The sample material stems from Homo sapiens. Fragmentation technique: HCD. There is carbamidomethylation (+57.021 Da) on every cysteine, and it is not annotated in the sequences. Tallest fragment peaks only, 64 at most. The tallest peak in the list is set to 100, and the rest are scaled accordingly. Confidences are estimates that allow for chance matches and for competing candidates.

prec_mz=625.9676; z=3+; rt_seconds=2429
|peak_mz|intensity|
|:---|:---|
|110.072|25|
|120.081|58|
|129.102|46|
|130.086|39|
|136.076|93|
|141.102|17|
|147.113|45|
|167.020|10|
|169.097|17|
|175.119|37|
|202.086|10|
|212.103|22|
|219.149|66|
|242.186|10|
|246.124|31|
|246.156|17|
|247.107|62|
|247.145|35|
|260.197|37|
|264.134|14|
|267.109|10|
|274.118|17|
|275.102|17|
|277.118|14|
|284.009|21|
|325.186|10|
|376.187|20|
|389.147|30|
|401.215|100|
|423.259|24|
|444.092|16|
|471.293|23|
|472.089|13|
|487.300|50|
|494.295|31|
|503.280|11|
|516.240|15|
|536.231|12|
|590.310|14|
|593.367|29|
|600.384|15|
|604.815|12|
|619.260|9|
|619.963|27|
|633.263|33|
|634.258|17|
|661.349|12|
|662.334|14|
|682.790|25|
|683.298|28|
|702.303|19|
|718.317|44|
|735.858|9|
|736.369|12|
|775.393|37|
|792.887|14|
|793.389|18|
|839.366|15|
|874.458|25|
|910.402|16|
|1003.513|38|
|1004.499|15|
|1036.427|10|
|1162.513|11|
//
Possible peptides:
1. QYNFDRDNTEVAYLK	99%
Modified residues: none; Formula: C83H122N22O28; Precursor error: +0.6 ppm; Share of listed intensity explained: 43%; Backbone bonds with an ion: 9 of 14; Protein match: Insulin-degrading enzyme (IDE, P14735); Protein positions: 915-929; Protein's organism: Homo sapiens; Residues the ladder does not order: Q1-Y2, R6-E10
Labelled peaks: {"120.081": "F immonium", "129.102": "y1-H2O", "130.086": "y1-NH3", "136.076": "Y immonium", "147.113": "y1", "242.186": "y2-H2O", "260.197": "y2", "264.134": "a2", "274.118": "b2-H2O", "275.102": "b2-NH3", "389.147": "b3-NH3", "423.259": "y3", "494.295": "y4", "593.367": "y5", "604.815": "y10²⁺", "619.963": "p-H2O³⁺", "633.263": "b10-H2O²⁺", "662.334": "y11²⁺", "682.790": "b11-H2O²⁺", "683.298": "b11-NH3²⁺", "718.317": "b12-H2O²⁺", "735.858": "y12²⁺", "792.887": "y13²⁺", "793.389": "y13²⁺ 13C"}